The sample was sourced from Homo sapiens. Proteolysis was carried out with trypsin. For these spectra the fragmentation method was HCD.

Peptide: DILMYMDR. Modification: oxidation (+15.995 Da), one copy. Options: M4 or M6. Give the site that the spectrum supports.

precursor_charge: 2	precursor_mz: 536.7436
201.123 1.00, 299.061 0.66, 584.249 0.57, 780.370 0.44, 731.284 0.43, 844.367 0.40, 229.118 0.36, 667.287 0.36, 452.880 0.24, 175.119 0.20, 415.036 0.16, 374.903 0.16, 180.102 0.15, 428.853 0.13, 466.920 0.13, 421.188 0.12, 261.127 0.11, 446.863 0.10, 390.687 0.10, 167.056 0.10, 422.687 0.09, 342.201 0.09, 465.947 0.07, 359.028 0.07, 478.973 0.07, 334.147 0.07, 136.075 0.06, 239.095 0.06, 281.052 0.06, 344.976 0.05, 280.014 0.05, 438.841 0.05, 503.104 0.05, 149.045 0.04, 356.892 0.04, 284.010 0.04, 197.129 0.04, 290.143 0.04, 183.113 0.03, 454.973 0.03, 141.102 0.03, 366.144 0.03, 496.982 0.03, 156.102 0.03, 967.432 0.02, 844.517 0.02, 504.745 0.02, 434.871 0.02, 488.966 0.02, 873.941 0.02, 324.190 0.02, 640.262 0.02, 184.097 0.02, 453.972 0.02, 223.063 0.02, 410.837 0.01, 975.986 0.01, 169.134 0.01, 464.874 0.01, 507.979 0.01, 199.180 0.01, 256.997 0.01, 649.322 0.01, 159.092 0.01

M4 carries the modification: DILM[Oxidation]YMDR. The fragment evidence, y3 at 421.188 and y4 at 584.249, agrees with M4 but not with M6.

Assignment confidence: 99%
Matched peaks:
y1 175.119
y2 290.143
y3 421.188
y4 584.249
y5 731.284
y5^2+ 366.144
y6 844.367
y6^2+ 422.687
b2 229.118
b3 342.201
y5-CH4SO 667.287
y5-CH4SO^2+ 334.147
y6-CH4SO 780.370
y6-CH4SO^2+ 390.687
b3-H2O 324.190
a2 201.123
parent-CH4SO^2+ 504.745
int(LM[Oxidation]) 261.127
imm(Y) 136.075